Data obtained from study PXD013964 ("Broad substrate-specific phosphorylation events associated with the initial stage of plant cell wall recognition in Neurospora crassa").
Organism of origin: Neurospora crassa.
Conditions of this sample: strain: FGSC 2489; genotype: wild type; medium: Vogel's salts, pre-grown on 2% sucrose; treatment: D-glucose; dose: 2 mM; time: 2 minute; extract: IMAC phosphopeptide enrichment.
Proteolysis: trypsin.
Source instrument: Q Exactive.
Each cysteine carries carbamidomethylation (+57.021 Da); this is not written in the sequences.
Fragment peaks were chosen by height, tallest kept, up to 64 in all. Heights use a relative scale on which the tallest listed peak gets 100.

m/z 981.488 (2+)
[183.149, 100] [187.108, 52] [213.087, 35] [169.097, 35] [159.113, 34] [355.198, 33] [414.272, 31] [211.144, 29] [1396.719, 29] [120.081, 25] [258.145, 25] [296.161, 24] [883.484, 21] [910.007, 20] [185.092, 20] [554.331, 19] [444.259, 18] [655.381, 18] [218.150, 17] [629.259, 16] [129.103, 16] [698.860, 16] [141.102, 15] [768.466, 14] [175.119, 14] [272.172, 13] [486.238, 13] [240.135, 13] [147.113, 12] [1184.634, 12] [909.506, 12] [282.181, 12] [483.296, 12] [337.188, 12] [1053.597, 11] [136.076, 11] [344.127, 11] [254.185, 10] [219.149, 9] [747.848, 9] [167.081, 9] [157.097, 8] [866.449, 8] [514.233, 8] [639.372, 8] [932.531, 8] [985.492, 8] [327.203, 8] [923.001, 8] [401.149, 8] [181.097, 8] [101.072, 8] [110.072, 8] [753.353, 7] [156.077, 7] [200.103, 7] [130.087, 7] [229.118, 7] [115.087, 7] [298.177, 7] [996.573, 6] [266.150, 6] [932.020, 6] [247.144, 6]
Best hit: SVAPIPDMGLDLTAS(ph)PVAK, firm
Share of listed intensity explained: 70% | Source protein: Uncharacterized protein (NCU07875, Q7SAR9) | Location: 152-170 | Species: Neurospora crassa | Neutral mass: 1960.961 Da
Labelled peaks: 129.103 (y1-H2O+) | 130.087 (y1-NH3+) | 147.113 (y1+) | 159.113 (a2+) | 169.097 (b2-H2O+) | 183.149 (internal PI-CO) | 185.092 (internal PD-CO) | 187.108 (b2+) | 211.144 (internal PI) | 213.087 (internal PD) | 218.150 (y2+) | 229.118 (internal LD) | 240.135 (b3-H2O+) | 258.145 (b3+) | 282.181 (internal API) | 327.203 (a4+) | 337.188 (b4-H2O+) | 344.127 (internal PDM) | 355.198 (b4+) | 401.149 (internal PDMG) | 414.272 (y4+) | 483.296 (y5-H3PO4+) | 514.233 (internal PDMGL) | 554.331 (y6-H3PO4+) | 629.259 (internal PDMGLD) | 655.381 (y7-H3PO4+) | 698.860 (y14-H3PO4++) | 747.848 (y14++) | 753.353 (y7+) | 768.466 (y8-H3PO4+) | 883.484 (y9-H3PO4+) | 996.573 (y10-H3PO4+) | 1053.597 (y11-H3PO4+) | 1184.634 (y12-H3PO4+) | 1396.719 (y14-H3PO4+)